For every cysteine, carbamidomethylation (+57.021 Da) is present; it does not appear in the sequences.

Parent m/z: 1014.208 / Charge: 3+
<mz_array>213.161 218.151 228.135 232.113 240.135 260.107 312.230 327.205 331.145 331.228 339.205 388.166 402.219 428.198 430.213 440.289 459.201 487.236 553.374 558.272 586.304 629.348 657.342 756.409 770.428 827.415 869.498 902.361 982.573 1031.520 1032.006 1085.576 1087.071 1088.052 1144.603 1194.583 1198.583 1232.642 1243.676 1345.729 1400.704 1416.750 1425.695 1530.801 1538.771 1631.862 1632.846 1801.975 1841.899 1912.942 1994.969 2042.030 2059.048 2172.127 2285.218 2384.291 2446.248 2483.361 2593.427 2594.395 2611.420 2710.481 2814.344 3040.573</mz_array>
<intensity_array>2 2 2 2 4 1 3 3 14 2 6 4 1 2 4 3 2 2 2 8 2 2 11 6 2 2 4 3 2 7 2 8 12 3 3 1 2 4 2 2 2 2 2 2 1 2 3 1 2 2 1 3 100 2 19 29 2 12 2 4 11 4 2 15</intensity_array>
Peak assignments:
218.15  y2
1232.64  y11
1345.73  y12
1416.75  y13
1530.80  y14
1631.86  y15
1801.98  y17
2059.05  y19
2172.13  y20
2285.22  y21
2384.29  y22
2483.36  y23
2611.42  y24
2710.48  y25
331.15  b3
430.21  b4
558.27  b5
657.34  b6
756.41  b7
869.50  b8
982.57  b9
2042.03  y19-NH3
2593.43  y24-H2O
2594.40  y24-NH3
402.22  a4
629.35  a6
213.16  internal-VI
228.14  internal-VQ
232.11  internal-CV-CO
260.11  internal-CV
312.23  internal-VVI
327.21  internal-VQV
388.17  internal-CVQ
428.20  internal-IPCG
440.29  internal-QVVI
459.20  internal-ACVQ
487.24  internal-CVQV
Plausible peptides:
  VACVQVVIIPCGITNALSEEDKEALIAK (prob. 98%)
Molecular formula: C132H226N34O43S2
Theoretical neutral mass: 3039.5984 Da
Intensity explained: 75%
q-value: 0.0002
Species: Homo sapiens
Measured neutral mass: 3039.602 Da
Stretches of unproven order: V1-C3, P10-C11, G12-I13, S18-I26, A27-K28

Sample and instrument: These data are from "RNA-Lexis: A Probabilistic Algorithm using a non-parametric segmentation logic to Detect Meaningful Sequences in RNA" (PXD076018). In terms of species, the sample is from Homo sapiens. The digestion used trypsin. The spectra were recorded on Orbitrap Exploris 480. Fragments with a clear isotope pattern were recalculated as singly charged ions.